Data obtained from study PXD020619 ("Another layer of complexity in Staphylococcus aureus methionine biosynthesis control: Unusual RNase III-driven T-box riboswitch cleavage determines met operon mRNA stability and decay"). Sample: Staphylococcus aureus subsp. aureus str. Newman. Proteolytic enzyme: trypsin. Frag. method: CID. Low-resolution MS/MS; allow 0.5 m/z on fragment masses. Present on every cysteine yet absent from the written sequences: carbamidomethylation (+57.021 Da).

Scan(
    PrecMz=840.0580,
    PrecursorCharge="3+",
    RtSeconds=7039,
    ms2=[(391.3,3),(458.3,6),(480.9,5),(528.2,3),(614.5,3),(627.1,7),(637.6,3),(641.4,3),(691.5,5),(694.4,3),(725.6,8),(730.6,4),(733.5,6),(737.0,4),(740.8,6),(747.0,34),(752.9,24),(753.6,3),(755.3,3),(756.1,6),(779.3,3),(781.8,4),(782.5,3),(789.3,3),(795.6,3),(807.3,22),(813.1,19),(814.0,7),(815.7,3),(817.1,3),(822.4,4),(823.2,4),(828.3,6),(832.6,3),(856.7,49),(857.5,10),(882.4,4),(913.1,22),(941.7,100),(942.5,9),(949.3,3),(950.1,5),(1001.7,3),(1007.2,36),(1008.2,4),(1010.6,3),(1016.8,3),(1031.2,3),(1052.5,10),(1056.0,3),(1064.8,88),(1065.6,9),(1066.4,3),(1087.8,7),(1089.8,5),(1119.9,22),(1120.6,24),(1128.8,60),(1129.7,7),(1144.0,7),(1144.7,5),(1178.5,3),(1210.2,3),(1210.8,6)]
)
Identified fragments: y4 = 458.3, y7 = 832.6, y10++ = 627.1, y11++ = 691.5, y13++ = 813.1, y14++ = 856.7, y15++ = 913.1, y16++ = 941.7, y17++ = 1007.2, y18++ = 1064.8, y19++ = 1128.8, y19+++ = 752.9, y20++ = 1210.2, b3 = 391.3, b6 = 694.4, b7 = 807.3, b19++ = 1144.0, y19-H2O++ or y19-NH3++ = 1119.9
ID: VYQDMGLSDQEYEKVCDILGR [0.99]
PTMs: only the fixed ones
Calculated mass: 2517.1516 Da
Protein match: Phosphoribosylformylglycinamidine synthase subunit PurL (purL, A6QFS7)
Species: Staphylococcus aureus
Neutral mass: 2517.152 Da
Order taken from the database: D9-Q10, Y12-K14, V15-D17, G20-R21